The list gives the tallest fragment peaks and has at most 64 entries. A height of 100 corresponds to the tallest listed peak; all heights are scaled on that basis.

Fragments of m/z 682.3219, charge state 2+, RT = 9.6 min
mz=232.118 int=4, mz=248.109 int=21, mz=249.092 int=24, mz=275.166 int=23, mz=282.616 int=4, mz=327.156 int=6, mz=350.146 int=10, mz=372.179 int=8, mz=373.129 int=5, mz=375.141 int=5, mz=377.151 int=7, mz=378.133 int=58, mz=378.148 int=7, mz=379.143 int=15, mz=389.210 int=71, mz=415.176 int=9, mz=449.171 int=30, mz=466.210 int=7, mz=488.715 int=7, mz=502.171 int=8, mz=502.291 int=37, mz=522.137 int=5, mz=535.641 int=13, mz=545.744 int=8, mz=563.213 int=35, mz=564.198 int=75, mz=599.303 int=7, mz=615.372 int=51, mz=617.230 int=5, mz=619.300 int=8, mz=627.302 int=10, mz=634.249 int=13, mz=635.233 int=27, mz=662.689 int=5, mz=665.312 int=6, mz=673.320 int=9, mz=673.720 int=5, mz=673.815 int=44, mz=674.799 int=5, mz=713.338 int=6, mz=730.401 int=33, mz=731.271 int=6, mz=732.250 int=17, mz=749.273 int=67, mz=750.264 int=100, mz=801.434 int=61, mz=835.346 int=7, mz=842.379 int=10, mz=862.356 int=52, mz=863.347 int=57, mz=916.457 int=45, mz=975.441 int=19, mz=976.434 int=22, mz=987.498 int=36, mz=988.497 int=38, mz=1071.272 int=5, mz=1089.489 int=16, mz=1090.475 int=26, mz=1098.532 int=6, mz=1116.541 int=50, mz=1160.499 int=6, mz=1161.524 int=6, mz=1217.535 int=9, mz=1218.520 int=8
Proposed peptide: unassigned
Measured neutral mass: 1362.629 Da

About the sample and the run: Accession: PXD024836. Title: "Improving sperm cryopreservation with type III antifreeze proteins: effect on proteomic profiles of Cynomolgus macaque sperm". Experimental condition: organism: Macaca fascicularis; material: sperm. Peptides were produced with trypsin as the protease. The instrument used was timsTOF Pro.